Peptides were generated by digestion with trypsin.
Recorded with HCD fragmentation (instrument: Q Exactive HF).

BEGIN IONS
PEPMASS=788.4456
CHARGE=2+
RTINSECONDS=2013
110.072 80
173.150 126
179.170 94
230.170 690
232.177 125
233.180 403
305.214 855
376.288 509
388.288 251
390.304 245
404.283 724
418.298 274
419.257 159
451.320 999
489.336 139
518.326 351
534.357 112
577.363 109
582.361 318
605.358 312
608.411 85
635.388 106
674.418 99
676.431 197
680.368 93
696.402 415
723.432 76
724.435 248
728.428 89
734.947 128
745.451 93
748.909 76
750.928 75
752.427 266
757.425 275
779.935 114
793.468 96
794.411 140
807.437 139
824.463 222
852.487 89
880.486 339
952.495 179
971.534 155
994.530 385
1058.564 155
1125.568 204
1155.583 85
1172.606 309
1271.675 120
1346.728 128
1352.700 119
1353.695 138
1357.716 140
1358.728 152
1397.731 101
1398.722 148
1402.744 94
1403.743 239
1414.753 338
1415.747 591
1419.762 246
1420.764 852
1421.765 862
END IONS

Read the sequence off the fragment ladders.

A precursor at m/z 788.4456 with charge 2+ means a neutral mass of 1574.877 Da.

y-ion series, C-terminus onward, starting at 19.018 (water plus a proton):
y1 451.320: +432.302 = K(+304.21)
y2 582.361: +131.041 = M
y3 696.402: +114.041 = N
y4 824.463: +128.061 = Q
y5 971.534: +147.071 = F
y6 1058.564: +87.030 = S
y7 1172.606: +114.042 = N
Taking the last y ion from MH+ leaves 403.28 = V with the terminal +304.21

b series, N-terminal residue first, counted from a proton (1.007):
b1 404.283: +403.276 = V with the terminal +304.21
b2 518.326: +114.043 = N
b3 605.358: +87.032 = S
b4 752.427: +147.069 = F
b5 880.486: +128.059 = Q
b6 994.530: +114.044 = N
b7 1125.568: +131.038 = M
Going from the last b ion to the whole peptide (MH+ minus water): 432.31 = K(+304.21)

Match = [TMTpro]-VNSFQNMK[TMTpro], mass (calc.) = 1574.874 Da.

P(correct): 99%
Ions assigned: 305.214 whole tag; 376.288 a1; 404.283 b1; 451.320 y1; 518.326 b2; 577.363 a3; 582.361 y2; 605.358 b3; 696.402 y3; 724.435 a4; 752.427 b4; 779.935 precursor-NH3²⁺; 807.437 y4-NH3; 824.463 y4; 852.487 a5; 880.486 b5; 971.534 y5; 994.530 b6; 1058.564 y6; 1125.568 b7; 1155.583 y7-NH3; 1172.606 y7